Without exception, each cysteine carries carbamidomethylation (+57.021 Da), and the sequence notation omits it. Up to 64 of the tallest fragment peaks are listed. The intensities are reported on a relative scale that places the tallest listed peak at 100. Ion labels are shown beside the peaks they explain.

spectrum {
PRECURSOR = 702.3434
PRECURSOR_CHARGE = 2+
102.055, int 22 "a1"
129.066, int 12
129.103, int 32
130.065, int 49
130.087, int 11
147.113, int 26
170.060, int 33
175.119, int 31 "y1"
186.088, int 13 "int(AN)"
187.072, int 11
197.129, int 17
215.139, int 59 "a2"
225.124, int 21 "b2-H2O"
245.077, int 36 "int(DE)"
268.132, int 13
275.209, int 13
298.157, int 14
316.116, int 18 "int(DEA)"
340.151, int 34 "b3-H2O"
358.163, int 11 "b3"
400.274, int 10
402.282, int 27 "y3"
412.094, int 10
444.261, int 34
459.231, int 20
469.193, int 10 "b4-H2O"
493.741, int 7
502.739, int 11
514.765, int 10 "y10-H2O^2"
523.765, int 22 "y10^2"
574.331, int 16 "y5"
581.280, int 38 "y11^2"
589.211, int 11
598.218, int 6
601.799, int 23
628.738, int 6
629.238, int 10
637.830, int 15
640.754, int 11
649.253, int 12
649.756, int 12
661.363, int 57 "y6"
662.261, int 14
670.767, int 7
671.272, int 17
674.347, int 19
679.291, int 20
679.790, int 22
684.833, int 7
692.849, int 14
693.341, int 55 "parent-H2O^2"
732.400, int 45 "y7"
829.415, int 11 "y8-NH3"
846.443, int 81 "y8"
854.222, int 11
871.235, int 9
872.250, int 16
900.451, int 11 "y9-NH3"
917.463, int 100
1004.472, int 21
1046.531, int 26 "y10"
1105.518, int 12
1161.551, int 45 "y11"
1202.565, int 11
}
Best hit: ELDEANASGDKVR, probability 99%
Calculated mass: 1402.6688 Da
Matched intensity: 49%
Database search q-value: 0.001
From protein: Acetyl-CoA carboxylase, isoform A (Acc, A1Z784)
Protein positions: 2281-2293
Species: Drosophila melanogaster
Order taken from the database: E1-L2, E4-A5, G9-D10, K11-V12

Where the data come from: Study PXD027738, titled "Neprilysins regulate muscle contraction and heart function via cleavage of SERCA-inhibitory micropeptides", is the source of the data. Species sampled: Drosophila melanogaster. Recorded for this sample: material: third instar larvae; genotype: mef2-Gal4 > UAS-Nep4A::roGFP (muscle overexpression of GFP-tagged Nep4); treatment: bait: Nep4A::roGFP; extract: anti-GFP pull-down, on-bead tryptic digest. Digest: trypsin. The data come from Q Exactive.